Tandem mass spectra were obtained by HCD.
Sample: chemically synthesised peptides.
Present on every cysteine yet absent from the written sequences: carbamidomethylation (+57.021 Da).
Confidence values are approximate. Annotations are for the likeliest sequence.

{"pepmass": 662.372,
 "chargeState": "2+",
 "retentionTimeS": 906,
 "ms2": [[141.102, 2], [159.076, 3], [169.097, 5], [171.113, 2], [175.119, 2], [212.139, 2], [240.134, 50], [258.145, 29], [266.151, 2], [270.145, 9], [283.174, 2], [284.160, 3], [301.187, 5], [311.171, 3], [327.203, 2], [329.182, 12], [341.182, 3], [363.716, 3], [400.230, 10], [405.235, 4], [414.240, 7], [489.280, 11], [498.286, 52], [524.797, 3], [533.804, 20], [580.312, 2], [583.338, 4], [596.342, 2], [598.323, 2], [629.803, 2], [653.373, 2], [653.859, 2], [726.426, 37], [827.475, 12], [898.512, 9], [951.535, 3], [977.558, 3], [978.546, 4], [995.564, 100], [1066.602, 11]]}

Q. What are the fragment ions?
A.
175.119 y1 +R
400.230 y3 +PQ
726.426 y6 +PTK
363.716 y6++
827.475 y7 +T
414.240 y7++
898.512 y8 +A
995.564 y9 +P
498.286 y9++
1066.602 y10 +A
533.804 y10++
583.338 y11++ +V
159.076 b2 +GT
258.145 b3 +V
329.182 b4 +A
598.323 b7 +PAT
405.235 y7-H2O++
977.558 y9-H2O
978.546 y9-NH3
489.280 y9-H2O++
524.797 y10-H2O++
240.134 b3-H2O
311.171 b4-H2O
580.312 b7-H2O
301.187 a4
653.373 prec-H2O++
653.859 prec-NH3++
141.102 int(AP-CO)
169.097 int(AP)
171.113 int(VA)
270.145 int(PAT)
327.203 int(PTK)
341.182 int(APAT)
596.342 int(PATPTK)

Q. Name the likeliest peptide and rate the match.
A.
1. GTVAPATPTKPQR, firm

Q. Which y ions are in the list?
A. y1, y3, y6, y7, y8, y9, y10 and y11.

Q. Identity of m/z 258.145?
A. That peak, m/z 258.145, is b3: the first 3 residues (GTV), charge 1+.

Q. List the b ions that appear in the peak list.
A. b2, b3, b4 and b7.